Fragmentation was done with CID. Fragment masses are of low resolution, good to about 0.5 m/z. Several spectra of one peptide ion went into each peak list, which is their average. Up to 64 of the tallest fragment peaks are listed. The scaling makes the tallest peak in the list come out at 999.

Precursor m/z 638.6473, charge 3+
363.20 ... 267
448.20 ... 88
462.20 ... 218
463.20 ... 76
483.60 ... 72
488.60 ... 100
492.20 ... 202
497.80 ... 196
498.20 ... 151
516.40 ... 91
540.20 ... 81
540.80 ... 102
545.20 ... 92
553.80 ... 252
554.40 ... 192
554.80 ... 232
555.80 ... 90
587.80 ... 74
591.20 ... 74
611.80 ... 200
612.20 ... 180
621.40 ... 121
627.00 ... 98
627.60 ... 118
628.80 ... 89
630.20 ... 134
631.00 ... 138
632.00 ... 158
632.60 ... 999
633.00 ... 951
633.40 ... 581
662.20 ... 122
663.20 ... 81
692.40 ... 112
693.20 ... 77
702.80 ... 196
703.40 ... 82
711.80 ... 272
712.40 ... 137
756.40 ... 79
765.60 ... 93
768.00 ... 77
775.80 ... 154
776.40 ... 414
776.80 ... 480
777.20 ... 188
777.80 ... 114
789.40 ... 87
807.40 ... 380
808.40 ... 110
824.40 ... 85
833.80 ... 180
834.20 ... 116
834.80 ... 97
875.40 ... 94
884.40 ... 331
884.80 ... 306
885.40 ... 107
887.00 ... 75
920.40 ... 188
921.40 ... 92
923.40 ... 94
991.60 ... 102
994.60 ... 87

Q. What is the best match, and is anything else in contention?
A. VHGDVGMAGVAIDTVEDTK
Certainty: firm

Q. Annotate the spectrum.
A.
m/z 363.20: y3
m/z 462.20: b10^2
m/z 492.20: y4
m/z 497.80: b11^2
m/z 554.40: b12^2
m/z 591.20: y5
m/z 611.80: b13^2
m/z 632.60: p-18^3
m/z 692.40: y6
m/z 711.80: b15^2
m/z 776.80: b16^2
m/z 789.40: y7-18
m/z 807.40: y7
m/z 808.40: y7 13C
m/z 824.40: b9
m/z 833.80: b17^2
m/z 884.40: b18^2
m/z 920.40: y8
m/z 921.40: y8 13C
m/z 923.40: b10
m/z 991.60: y9
m/z 994.60: b11

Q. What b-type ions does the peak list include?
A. b9, b10, b11, b12, b13, b15, b16, b17 and b18.